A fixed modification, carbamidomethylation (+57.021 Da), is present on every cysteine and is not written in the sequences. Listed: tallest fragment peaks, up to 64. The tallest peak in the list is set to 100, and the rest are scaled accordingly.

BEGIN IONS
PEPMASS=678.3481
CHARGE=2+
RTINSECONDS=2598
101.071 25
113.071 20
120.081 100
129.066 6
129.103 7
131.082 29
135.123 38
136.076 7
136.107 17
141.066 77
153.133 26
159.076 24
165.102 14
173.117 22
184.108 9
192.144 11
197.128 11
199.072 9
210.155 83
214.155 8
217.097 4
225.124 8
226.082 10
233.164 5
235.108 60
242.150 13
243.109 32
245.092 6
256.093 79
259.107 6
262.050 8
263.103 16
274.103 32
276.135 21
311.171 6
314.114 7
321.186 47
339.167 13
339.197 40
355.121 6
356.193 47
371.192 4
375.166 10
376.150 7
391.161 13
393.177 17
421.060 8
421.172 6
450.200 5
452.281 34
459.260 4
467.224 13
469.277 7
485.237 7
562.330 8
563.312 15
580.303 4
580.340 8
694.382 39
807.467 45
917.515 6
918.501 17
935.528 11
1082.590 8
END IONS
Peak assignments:
* 120.081 = imm F
* 210.155 = y2
* 256.093 = b3-H2O
* 141.066 = b2-H2O
* 235.108 = int DF-CO
* 321.186 = y3-H2O
* 356.193 = int QLN
* 807.467 = y7
* 339.197 = y3
* 694.382 = y6
* 135.123 = y1-H2O
* 452.281 = y4
* 274.103 = b3
* 243.109 = int NQ
* 131.082 = a2
* 153.133 = y1
* 101.071 = imm Q
* 159.076 = b2
* 276.135 = int FQ
* 393.177 = a4
* 136.107 = y1-NH3
* 918.501 = y8-NH3
* 263.103 = int DF
* 563.312 = y5-NH3
* 391.161 = int DFQ
* 242.150 = int QL
* 935.528 = y8
* 192.144 = y2-H2O
* 562.330 = y5-H2O
* 1082.590 = y9
* 214.155 = int QL-CO
* 580.340 = y5
* 485.237 = int NQLE
* 469.277 = int LNQL
* 421.172 = b4
* 917.515 = y8-H2O
* 459.260 = y8-H2O^2
* 371.192 = int QLE
Peptide candidates: {"GTDFQLNQLEGK(+6.02)": "99%"}
Formula: C52[13C]6H92N16O21
Calculated monoisotopic mass: 1354.6824 Da
Intensity explained: 82%
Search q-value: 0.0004
Stretches of unproven order: G1-T2

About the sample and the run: Taxon: Mus musculus. The sample: treatment: germ-free. Digestion: trypsin. The spectra were recorded with HCD fragmentation.